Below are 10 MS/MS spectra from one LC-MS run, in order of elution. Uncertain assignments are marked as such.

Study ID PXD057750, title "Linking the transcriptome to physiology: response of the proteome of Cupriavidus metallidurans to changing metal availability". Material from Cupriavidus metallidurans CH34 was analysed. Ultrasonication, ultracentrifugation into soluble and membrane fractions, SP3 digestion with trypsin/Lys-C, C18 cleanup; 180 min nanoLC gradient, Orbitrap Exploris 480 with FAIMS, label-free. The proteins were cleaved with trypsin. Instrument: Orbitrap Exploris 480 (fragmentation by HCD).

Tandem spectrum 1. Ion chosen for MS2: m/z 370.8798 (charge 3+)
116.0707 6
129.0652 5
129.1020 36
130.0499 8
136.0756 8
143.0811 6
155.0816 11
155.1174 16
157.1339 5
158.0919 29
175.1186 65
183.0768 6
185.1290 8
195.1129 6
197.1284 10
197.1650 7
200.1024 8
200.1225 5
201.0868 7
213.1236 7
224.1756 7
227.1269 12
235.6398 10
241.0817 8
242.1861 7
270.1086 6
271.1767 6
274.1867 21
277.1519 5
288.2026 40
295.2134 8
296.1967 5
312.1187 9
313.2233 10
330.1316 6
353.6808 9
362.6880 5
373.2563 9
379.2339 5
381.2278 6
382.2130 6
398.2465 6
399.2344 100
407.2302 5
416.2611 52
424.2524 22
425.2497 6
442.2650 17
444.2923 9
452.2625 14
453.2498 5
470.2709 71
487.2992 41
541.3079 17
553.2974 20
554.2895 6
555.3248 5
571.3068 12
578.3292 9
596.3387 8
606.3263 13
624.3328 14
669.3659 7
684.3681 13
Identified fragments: 175.1186: y1 +R | 288.2026: y2 +L | 416.2611: y3 +Q | 487.2992: y4 +A | 669.3659: y6 +E[-18.0106]A | 242.1861: b2 +KL | 313.2233: b3 +A | 442.2650: b4 +E | 553.2974: b5 +E[-18.0106] | 277.1519: b5(2+) | 624.3328: b6 +A | 158.0919: y1-17 | 271.1767: y2-17 | 399.2344: y3-17 | 200.1225: y3-17(2+) | 470.2709: y4-17 | 235.6398: y4-17(2+) | 541.3079: y5-17 | 224.1756: b2-18 | 295.2134: b3-18 | 296.1967: b3-17 | 424.2524: b4-18 | 213.1236: b4-17(2+) | 606.3263: b6-18 | 596.3387: a6 | 143.0811: int AA | 155.0816: int E[-18.0106]A-28 | 157.1339: int LA-28 | 183.0768: int E[-18.0106]A | 185.1290: int LA | 200.1024: int AQ | 201.0868: int AE | 241.0817: int EE[-18.0106] | 312.1187: int AEE[-18.0106]
Proposed peptides: {"KLAEE[-18.0106]AAQLR": 0.65, "KLAE[-18.0106]EAAQLR": 0.20}
The peaks do not settle the modification site.
Protein match: 2-dehydro-3-deoxy-phosphogluconate aldolase (eda, Q1LDZ6); Species: Cupriavidus metallidurans; Measured neutral mass: 1109.618 Da

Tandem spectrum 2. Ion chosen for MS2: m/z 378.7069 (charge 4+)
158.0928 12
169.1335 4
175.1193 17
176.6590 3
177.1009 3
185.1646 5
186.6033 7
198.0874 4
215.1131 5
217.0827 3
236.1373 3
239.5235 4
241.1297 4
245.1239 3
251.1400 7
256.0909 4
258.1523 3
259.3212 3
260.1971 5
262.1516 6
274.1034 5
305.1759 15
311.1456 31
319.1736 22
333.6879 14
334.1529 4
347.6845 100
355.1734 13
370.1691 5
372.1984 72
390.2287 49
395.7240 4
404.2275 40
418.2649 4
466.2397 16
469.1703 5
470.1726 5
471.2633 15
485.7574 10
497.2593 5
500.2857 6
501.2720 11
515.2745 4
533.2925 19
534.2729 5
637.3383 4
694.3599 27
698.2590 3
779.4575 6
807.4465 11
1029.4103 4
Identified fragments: 175.1193: y1 +R | 158.0928: y3(2+) +T[-18.0106]G | 372.1984: y4 +G | 186.6033: y4(2+) | 471.2633: y5 +V | 236.1373: y5(2+) | 500.2857: b4 | 637.3383: b5 +H | 319.1736: b5(2+) | 694.3599: b6 +G | 347.6845: b6(2+) | 807.4465: b7 +I | 404.2275: b7(2+) | 485.7574: b8(2+) +Y | 215.1131: y2-17 | 355.1734: y4-17 | 198.0874: int GT[-18.0106]G
Proposed peptides: {"LRTEHGIYAVGT[-18.0106]GR": 0.85}
Precursor mass error: -1.3 ppm; Protein match: Aminotransferase (tyrB, Q1LPM2); Species: Cupriavidus metallidurans; Measured neutral mass: 1510.798 Da

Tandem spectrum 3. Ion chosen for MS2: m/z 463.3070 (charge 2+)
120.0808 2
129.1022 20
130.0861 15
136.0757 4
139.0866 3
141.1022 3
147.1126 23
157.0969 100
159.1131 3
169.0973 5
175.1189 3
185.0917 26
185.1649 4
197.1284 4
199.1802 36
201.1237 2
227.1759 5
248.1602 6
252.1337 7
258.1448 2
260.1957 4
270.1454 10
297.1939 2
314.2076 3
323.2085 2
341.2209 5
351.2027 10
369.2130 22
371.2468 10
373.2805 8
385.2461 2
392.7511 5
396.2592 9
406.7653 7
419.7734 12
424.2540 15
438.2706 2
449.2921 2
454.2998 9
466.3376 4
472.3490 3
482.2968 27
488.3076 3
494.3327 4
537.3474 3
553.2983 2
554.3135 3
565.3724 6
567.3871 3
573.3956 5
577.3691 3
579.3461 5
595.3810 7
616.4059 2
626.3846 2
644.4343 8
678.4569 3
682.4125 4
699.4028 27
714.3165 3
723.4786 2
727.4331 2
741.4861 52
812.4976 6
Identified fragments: 147.1126: y1 +K | 260.1957: y2 +L | 616.4059: y6 | 197.1284: b2 +PV | 494.3327: b5 +IAI | 565.3724: b6 +A | 129.1022: y1-18 | 130.0861: y1-17 | 466.3376: a5 | 454.2998: precursor-18(2+)
Proposed peptides: {"PVIAIATLK": 0.80}
Measured neutral mass: 924.599 Da

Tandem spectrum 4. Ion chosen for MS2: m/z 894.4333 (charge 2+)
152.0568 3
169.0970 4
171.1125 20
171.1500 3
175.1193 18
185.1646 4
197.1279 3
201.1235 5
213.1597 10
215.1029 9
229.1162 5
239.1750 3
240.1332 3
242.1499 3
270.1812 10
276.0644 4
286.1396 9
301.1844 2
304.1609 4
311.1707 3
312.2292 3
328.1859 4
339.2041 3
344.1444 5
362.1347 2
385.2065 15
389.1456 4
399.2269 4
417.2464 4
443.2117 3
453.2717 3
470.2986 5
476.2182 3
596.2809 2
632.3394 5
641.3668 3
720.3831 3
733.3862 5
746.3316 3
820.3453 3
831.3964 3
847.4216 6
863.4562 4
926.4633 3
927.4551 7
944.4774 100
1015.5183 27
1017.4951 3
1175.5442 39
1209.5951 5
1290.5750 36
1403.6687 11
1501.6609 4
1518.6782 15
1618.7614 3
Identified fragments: 175.1193: y1 +R | 304.1609: y2 +E | 417.2464: y3 +L | 632.3394: y5 +NT | 733.3862: y6 +T | 847.4216: y7 +N | 944.4774: y8 +P | 1015.5183: y9 +A | 1175.5442: y10 +C[+57.0215] | 1290.5750: y11 +D | 1403.6687: y12 +L | 1518.6782: y13 +D | 171.1125: b2 +GL | 270.1812: b3 +V | 385.2065: b4 +D | 926.4633: y8-18 | 927.4551: y8-17 | 1501.6609: y13-17 | 169.0970: int AP | 185.1646: int LV-28 | 201.1235: int DL-28 | 213.1597: int LV | 215.1029: int VD | 229.1162: int DL | 276.0644: int DC[+57.0215] | 328.1859: int LVD | 344.1444: int DLD | 389.1456: int LDC[+57.0215] | 443.2117: int VDLD
Proposed peptides: {"GLVDLDC[+57.0215]APNTNTLER": 0.99}
Precursor mass error: +0.0 ppm; Protein match: Glutamate/aspartate transport protein (ABC superfamily, peri_bind) high affinity periplasmic solute-binding protein (gltI, Q1LEI1); Species: Cupriavidus metallidurans; Measured neutral mass: 1786.852 Da

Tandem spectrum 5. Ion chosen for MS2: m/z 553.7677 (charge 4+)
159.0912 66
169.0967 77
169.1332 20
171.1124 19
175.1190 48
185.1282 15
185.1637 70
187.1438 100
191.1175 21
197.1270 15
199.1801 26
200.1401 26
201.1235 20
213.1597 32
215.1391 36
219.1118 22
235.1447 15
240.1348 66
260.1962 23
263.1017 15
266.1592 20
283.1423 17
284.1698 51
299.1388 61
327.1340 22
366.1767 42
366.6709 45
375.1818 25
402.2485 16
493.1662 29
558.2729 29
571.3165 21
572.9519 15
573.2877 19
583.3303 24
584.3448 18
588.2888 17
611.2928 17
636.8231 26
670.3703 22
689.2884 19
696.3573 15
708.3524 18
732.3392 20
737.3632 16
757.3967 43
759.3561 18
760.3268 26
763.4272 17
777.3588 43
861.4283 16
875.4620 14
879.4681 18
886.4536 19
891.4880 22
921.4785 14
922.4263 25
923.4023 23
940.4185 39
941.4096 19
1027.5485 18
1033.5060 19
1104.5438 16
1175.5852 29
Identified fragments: 284.1698: y2 +HK | 583.3303: y4 +WL | 670.3703: y5 +S | 757.3967: y6 +S | 886.4536: y7 +E | 1033.5060: y8 +F | 1104.5438: y9 +A | 1175.5852: y10 +A | 588.2888: y10(2+) | 636.8231: y11(2+) +P | 777.3588: b7 | 940.4185: b8 +Y | 266.1592: y2-18 | 493.1662: b4-17 | 689.2884: b6-17 | 759.3561: b7-18 | 760.3268: b7-17 | 923.4023: b8-17 | 240.1348: int PAA | 159.0912: W immonium
Proposed peptides: {"QHDELT[-18.0106]AYPAAFESSWLHK": 0.75, "QHD[-18.0106]ELTAYPAAFESSWLHK": 0.05}
The peaks do not settle the modification site.
Protein match: Electron transfer flavoprotein-ubiquinone oxidoreductase (etfD, Q1LP94); Species: Cupriavidus metallidurans; Measured neutral mass: 2211.042 Da

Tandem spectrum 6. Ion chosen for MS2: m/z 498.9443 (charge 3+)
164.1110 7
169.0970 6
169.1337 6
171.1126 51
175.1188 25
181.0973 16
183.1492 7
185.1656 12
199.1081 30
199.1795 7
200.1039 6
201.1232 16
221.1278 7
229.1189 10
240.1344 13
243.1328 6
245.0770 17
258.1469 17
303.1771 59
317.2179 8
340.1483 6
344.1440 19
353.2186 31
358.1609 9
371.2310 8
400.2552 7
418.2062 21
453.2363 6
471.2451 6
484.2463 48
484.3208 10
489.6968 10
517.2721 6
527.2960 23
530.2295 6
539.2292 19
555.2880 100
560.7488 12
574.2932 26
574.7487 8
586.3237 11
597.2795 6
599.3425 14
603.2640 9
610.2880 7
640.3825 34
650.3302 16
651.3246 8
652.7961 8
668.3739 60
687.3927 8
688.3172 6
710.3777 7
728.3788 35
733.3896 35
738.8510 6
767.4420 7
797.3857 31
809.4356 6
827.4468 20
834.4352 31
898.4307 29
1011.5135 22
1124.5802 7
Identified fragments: 258.1469: y2 +E[-18.0106]K | 371.2310: y3 +L | 484.3208: y4 +I | 599.3425: y5 +D | 728.3788: y6 +E | 827.4468: y7 +V | 484.2463: b4 | 555.2880: b5 +A | 668.3739: b6 +L | 767.4420: b7 +V | 1011.5135: b9 +ED | 1124.5802: b10 +I | 240.1344: y2-18 | 353.2186: y3-18 | 710.3777: y6-18 | 809.4356: y7-18 | 527.2960: a5 | 640.3825: a6 | 340.1483: int EDI-18 | 344.1440: int VED | 358.1609: int EDI | 453.2363: int DILE[-18.0106] | 471.2451: int EDIL
Proposed peptides: {"RTPEALVEDILE[-18.0106]K": 0.90}
Precursor mass error: +1.4 ppm; Protein match: Gluconokinase (gntK, Q1LPJ4); Species: Cupriavidus metallidurans; Measured neutral mass: 1493.811 Da

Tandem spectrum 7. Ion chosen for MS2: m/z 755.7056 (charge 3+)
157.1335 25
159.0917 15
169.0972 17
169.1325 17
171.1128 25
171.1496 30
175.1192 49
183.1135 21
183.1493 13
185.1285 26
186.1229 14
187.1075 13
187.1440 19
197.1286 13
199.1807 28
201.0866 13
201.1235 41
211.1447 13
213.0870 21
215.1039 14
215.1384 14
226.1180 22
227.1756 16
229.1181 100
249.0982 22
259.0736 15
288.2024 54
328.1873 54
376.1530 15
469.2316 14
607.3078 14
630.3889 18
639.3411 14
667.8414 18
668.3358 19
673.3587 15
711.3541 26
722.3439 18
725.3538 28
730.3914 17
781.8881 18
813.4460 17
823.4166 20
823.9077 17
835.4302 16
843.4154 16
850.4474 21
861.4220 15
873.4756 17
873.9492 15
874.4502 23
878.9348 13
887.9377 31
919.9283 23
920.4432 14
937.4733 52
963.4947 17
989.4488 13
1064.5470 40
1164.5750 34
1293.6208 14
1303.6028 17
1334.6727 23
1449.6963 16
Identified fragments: 630.3889: y5 | 873.4756: y8 +GAD | 1164.5750: y10 +M[+31.9898]Q | 639.3411: y11(2+) +L | 1334.6727: y12 +G | 667.8414: y12(2+) | 1449.6963: y13 +D | 725.3538: y13(2+) | 781.8881: y14(2+) +L | 919.9283: y16(2+) +EM[+15.9949] | 229.1181: b2 +LD | 328.1873: b3 +V | 887.9377: y16-64(2+) | 201.1235: a2 | 376.1530: int VEM[+15.9949]
Proposed peptides: {"LDVVEM[+15.9949]LDGLM[+31.9898]QGADRDLVK": 0.90}
Precursor mass error: -3.5 ppm; Protein match: Dihydrolipoyl dehydrogenase (lpdA, Q1LP41); Species: Cupriavidus metallidurans; Measured neutral mass: 2264.095 Da

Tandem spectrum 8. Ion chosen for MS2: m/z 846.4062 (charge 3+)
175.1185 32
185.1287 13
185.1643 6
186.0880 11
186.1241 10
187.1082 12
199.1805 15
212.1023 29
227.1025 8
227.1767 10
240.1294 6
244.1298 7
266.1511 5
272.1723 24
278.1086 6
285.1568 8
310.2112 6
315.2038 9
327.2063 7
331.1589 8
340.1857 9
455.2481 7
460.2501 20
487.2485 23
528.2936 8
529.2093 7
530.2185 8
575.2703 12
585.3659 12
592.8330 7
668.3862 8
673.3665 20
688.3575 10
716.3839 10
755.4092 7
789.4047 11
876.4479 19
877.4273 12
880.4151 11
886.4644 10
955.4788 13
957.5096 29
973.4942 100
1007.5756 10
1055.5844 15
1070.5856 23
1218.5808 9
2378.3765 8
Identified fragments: 175.1185: y1 +R | 460.2501: y4 +AVD | 575.2703: y5 +D | 688.3575: y6 +L | 789.4047: y7 +T | 876.4479: y8 +S | 973.4942: y9 +P | 487.2485: y9(2+) | 1218.5808: y11 +NM | 227.1767: b2 +LL | 955.4788: y9-18 | 199.1805: a2 | 186.0880: int AN
Proposed peptides: {"LLSN[+0.9840]GVFC[+57.0215]VAEGANMPSTLDAVDR": 0.85}
Precursor mass error: +1.2 ppm; Protein match: Glutamate dehydrogenase (gdhA, Q1LD03); Species: Cupriavidus metallidurans; Measured neutral mass: 2536.197 Da

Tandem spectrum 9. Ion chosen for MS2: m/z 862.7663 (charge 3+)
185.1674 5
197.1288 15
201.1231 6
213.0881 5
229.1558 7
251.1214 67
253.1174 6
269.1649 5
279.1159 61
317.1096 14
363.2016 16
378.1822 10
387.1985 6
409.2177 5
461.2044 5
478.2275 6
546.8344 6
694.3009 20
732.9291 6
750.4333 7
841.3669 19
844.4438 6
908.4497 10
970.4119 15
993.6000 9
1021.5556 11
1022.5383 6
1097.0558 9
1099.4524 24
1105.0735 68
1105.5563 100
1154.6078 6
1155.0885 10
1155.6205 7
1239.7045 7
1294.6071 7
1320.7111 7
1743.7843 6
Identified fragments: 363.2016: y3 +STR | 478.2275: y4 +D | 694.3009: y6 +SE | 841.3669: y7 +F | 970.4119: y8 +E | 1099.4524: y9 +E | 1743.7843: y15 | 1105.0735: y19(2+) | 1154.6078: y20(2+) +V | 279.1159: b2 +MF | 378.1822: b3 +V | 461.2044: y4-17 | 251.1214: a2 | 197.1288: int VP | 201.1231: int TV
Proposed peptides: {"MFVPVLRPVFTTVEEFSEDSTR": 0.90}
Precursor mass error: -2.5 ppm; Protein match: dUTP diphosphatase (dut, Q1LJB4); Species: Cupriavidus metallidurans; Measured neutral mass: 2585.277 Da

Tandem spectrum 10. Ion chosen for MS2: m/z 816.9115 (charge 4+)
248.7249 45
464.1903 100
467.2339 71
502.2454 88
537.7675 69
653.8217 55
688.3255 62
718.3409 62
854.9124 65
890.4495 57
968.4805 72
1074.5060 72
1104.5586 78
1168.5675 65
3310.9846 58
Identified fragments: 854.9124: y16(2+) | 890.4495: y17(2+) +A | 968.4805: y19(2+) +GV | 688.3255: b8 | 1074.5060: b12
Proposed peptides: {"LAGSSGTNPFAAIAAGVAC[+57.0215]LWGPAH[+57.0215]GGANEAALK": 0.25, "LAGSSGTNPFAAIAAGVAC[+57.0215]LWGPAHGGANEAALK[+57.0215]": 0.05}
The peaks do not settle the modification site.
Measured neutral mass: 3263.617 Da